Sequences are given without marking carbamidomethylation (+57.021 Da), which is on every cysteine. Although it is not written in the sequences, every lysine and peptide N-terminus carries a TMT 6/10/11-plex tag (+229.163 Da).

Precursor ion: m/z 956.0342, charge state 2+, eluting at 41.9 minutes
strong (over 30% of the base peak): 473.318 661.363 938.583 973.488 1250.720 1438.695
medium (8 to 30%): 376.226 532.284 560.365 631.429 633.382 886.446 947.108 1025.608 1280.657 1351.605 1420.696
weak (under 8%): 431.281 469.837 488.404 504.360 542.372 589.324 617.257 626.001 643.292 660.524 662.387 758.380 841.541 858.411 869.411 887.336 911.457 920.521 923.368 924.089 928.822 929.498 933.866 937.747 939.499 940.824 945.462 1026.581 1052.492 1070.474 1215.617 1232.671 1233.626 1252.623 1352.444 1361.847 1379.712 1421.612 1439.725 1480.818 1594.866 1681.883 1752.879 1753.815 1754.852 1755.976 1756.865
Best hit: SNTEPQSPPIASPK, 99%
Modified residues: only the fixed ones
Theoretical neutral mass: 1910.0515 Da
Precursor error: +1.2 ppm
Explained intensity: 56%
From protein: TATA element modulatory factor (TMF1, P82094)
Taxon: Homo sapiens
Residues the ladder does not order: P9-I10, P13-K14
Fragment matches:
473.318 → y2
532.284 → b3
560.365 → y3
758.380 → b5
841.541 → y6
869.411 → b6-NH3
886.446 → b6
938.583 → y7
973.488 → b7
1025.608 → y8
1052.492 → b8-H2O
1232.671 → y10-H2O
1250.720 → y10
1280.657 → b10
1379.712 → y11
1420.696 → b12-H2O
1438.695 → b12
1480.818 → y12
1594.866 → y13

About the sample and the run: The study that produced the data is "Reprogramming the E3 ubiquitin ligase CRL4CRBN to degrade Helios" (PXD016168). Organism: Homo sapiens. The sample: run type: fraction series; strain: Jurkat; material: cells; health: T-cell acute lymphoblastic leukemia cell line; time: 4 hours; tmt channels: vehicle (DMSO) x3, ALV1 1 µM, ALV2 1 µM; fraction: 4. Proteolysis: trypsin. Precursors were fragmented using CID; instrument: Orbitrap Fusion Lumos.